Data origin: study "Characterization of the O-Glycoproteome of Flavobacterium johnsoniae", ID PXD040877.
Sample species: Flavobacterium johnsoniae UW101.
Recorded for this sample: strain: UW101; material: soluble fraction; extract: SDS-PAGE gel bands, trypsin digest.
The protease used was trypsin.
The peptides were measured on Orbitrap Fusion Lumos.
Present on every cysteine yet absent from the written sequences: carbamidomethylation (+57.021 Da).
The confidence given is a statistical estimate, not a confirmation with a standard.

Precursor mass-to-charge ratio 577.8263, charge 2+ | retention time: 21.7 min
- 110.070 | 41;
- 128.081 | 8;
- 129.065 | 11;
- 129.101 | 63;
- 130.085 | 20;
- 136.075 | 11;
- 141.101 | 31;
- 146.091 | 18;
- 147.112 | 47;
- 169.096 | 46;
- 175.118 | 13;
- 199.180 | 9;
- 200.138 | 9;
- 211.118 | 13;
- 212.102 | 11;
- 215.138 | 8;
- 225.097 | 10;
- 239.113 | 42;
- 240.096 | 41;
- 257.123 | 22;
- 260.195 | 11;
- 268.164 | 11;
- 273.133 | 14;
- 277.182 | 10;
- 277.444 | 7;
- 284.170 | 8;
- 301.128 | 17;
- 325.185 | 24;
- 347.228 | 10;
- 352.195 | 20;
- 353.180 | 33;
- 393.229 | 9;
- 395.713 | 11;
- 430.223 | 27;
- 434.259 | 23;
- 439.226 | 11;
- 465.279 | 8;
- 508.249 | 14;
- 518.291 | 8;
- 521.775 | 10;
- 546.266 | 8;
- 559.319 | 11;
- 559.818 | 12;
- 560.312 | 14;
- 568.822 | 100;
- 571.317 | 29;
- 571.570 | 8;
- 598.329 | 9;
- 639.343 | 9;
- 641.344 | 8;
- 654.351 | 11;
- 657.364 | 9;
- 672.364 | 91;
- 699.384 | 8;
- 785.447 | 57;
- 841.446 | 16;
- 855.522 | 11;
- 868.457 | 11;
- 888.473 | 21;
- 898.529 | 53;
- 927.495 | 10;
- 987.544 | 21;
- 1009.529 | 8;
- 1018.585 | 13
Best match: QQIITHSSLK
Confidence in the match: 99%
Formula: C50H87N15O16 | Calculated monoisotopic mass: 1153.6455 Da | Explained intensity: 59% | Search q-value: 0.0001 | Species: Flavobacterium johnsoniae
Explained peaks: 110.07 (immonium H); 129.10 (y1-18); 130.09 (y1-17); 147.11 (y1); 215.14 (int IT); 225.10 (int HS); 239.11 (b2-18); 240.10 (b2-17); 257.12 (b2); 260.20 (y2); 347.23 (y3); 352.20 (b3-18); 353.18 (b3-17); 393.23 (y7(2+)); 395.71 (b7-18(2+)); 434.26 (y4); 439.23 (b8-18(2+)); 465.28 (b4-18); 568.82 (precursor-18(2+)); 571.32 (y5); 654.35 (y6-18); 672.36 (y6); 785.45 (y7); 898.53 (y8)